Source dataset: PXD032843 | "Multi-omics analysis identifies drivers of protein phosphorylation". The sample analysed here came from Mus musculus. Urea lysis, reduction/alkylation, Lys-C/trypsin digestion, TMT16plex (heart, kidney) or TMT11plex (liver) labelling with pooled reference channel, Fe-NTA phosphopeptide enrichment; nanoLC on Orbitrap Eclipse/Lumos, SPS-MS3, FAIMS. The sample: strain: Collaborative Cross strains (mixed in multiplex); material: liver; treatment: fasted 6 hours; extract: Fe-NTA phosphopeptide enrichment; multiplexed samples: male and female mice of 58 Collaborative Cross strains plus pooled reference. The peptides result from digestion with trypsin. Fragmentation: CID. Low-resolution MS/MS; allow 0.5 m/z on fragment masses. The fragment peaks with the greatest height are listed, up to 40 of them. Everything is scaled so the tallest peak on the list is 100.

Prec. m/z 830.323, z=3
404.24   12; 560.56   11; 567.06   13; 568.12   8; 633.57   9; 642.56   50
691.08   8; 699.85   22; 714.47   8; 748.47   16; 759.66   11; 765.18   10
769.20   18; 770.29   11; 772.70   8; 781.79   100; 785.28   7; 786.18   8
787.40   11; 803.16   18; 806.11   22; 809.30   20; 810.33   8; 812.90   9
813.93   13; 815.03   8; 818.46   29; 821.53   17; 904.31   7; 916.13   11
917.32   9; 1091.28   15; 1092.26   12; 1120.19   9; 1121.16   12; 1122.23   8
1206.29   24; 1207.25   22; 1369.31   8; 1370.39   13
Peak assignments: 404.24 -> y4+; 567.06 -> y5+ +Y; 769.20 -> y7+ +SD; 916.13 -> y8+ +M[Oxidation]; 1120.19 -> y10+ +GM[Oxidation]; 560.56 -> y10++; 642.56 -> y11++ +Y; 699.85 -> y12++ +D; 813.93 -> y14++ +DL; 1091.28 -> b7+; 1206.29 -> b8+ +D; 1369.31 -> b9+ +Y; 787.40 -> b11++ +GM[Oxidation]; 904.31 -> b13++ +M[Oxidation]S; 770.29 -> y7+ 13C; 1092.26 -> b7+ 13C; 1207.25 -> b8+ 13C
Rank 1: [TMT6plex]-SMGY[Phospho]DDLDYGM[Oxidation]M[Oxidation]SDYGTAR (60%); alternatively [TMT6plex]-S[Phospho]MGYDDLDYGM[Oxidation]M[Oxidation]SDYGTAR (35%)